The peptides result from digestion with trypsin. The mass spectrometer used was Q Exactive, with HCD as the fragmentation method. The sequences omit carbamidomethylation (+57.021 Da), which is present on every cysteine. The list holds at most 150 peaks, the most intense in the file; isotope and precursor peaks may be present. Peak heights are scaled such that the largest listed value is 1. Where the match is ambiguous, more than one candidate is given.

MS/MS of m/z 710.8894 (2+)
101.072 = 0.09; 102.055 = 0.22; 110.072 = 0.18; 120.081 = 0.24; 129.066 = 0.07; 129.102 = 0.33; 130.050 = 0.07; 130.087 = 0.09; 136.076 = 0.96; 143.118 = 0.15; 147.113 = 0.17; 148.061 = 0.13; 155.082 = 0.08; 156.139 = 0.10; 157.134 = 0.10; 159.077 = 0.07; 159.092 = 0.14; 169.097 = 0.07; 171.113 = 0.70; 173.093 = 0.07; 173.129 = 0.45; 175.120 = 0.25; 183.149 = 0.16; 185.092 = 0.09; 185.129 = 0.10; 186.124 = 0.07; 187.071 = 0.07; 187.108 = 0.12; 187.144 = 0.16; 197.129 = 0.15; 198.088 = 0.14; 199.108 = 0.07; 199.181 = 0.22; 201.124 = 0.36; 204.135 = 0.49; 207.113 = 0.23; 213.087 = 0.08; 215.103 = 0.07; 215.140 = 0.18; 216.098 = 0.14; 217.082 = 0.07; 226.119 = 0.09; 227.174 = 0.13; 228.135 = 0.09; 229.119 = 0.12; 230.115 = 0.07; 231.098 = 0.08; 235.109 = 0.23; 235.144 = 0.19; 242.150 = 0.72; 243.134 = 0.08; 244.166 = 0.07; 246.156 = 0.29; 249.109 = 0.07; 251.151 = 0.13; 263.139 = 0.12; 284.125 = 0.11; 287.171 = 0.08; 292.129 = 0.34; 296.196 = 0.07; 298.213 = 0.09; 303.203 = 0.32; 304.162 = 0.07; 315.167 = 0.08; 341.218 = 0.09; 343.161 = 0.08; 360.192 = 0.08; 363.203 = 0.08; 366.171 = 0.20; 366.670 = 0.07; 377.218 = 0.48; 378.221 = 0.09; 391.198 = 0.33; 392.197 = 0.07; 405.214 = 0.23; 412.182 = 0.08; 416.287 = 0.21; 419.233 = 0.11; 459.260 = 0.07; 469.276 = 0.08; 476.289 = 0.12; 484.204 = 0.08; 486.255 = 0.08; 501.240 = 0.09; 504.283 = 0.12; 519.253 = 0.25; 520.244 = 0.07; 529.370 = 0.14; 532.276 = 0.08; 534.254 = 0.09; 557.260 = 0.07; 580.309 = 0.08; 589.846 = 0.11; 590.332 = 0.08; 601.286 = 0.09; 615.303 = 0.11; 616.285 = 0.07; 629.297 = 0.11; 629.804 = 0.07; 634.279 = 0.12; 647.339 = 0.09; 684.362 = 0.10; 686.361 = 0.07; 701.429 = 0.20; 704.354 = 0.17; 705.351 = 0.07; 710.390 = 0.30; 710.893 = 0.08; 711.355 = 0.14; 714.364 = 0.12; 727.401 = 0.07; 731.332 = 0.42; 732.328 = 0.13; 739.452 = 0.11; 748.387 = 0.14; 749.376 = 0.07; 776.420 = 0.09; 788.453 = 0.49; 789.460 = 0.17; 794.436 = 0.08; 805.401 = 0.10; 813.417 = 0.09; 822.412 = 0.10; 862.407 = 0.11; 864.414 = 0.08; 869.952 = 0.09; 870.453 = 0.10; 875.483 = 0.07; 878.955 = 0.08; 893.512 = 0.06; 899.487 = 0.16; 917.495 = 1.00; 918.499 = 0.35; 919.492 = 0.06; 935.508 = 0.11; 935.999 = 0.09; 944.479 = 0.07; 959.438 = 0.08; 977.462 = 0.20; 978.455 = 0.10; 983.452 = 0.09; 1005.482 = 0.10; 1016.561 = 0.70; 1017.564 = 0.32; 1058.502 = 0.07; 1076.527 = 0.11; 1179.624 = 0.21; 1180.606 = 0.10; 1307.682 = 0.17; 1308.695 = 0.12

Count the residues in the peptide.
It has 14 residues.

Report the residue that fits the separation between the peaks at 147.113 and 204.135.
Delta = 57.022; match: glycine (G) (residue mass 57.021).

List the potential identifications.
1. IGAYVESGDILVGK 99%

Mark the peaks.
imm E	102.06
y1-H2O	129.10
y1-NH3	130.09
imm Y	136.08
a2	143.12
y1	147.11
b2	171.11
y2-H2O	186.12
y2-NH3	187.11
y2	204.14
b3	242.15
int. GAY	292.13
y3	303.20
a4	377.22
a4 iso1	378.22
int. GAYV	391.20
b4	405.21
y4	416.29
a5	476.29
b5	504.28
y5	529.37
parent++	710.89
y8	788.45
y8 iso1	789.46
y9-H2O	899.49
y9	917.50
y9 iso1	918.50
b10	1005.48
y10	1016.56
y10 iso1	1017.56
y11	1179.62
y13	1307.68
y13 iso1	1308.70

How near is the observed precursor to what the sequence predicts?
The calculated m/z equals 710.8877; accordingly, the error equals +2.3 ppm.

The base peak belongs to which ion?
m/z 917.495 corresponds to y9, i.e. the last 9 residues (ESGDILVGK), charge 1+.

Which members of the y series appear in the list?
y1, y2, y3, y4, y5, y8, y9, y10, y11 and y13.